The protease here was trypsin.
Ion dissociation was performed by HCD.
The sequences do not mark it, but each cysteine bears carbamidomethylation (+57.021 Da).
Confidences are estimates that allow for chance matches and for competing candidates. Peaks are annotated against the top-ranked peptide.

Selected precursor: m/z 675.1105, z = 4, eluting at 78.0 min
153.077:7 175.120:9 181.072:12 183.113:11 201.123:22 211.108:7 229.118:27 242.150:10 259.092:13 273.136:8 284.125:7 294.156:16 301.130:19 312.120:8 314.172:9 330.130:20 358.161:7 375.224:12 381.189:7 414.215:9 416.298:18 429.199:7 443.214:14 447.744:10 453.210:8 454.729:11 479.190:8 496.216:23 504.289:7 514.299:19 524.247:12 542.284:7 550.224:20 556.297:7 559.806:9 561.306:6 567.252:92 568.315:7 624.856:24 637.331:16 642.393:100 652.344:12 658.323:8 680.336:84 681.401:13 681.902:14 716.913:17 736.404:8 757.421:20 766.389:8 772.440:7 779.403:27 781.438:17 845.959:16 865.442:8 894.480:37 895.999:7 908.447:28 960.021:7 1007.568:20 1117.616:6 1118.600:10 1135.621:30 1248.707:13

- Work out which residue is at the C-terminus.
  Lysine, K.

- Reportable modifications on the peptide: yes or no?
  Yes, this peptide has carbamylation on the N-terminus.

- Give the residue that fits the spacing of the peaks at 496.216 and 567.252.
  Peak-to-peak difference 71.036; matches alanine (A), residue mass 71.037.

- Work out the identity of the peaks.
  416.298 y3+ +LRK; 642.393 y5+ +PE; 757.421 y6+ +D; 894.480 y7+ +H; 447.744 y7++; 1007.568 y8+ +I; 504.289 y8++; 1135.621 y9+ +Q; 568.315 y9++; 1248.707 y10+ +I; 624.856 y10++; 681.401 y11++ +L; 716.913 y12++ +A; 781.438 y13++ +E; 845.959 y14++ +E; 960.021 y16++ +EV; 181.072 b1+ +(carb)-H; 294.156 b2+ +L; 381.189 b3+ +S; 496.216 b4+ +D; 567.252 b5+ +A; 680.336 b6+ +I; 779.403 b7+ +V; 908.447 b8+ +E; 454.729 b8++; 1117.616 y9-H2O+; 1118.600 y9-NH3+; 559.806 y9-NH3++; 772.440 y13-H2O++; 153.077 a1+; 652.344 a6+; 183.113 int LS-H2O; 201.123 int LS; 211.108 int VE-H2O; 229.118 int VE; 242.150 int IQ; 259.092 int EE; 312.120 int EEA-H2O; 314.172 int EAL; 330.130 int EEA; 358.161 int EVE; 429.199 int VEEA; 443.214 int EEAL; 479.190 int HDPE; 681.902 y11++ M+1

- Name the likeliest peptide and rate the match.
  * (carb)-HLSDAIVEVEEALIQIHDPELRK (99%)

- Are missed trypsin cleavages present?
  After R22; 1 in total.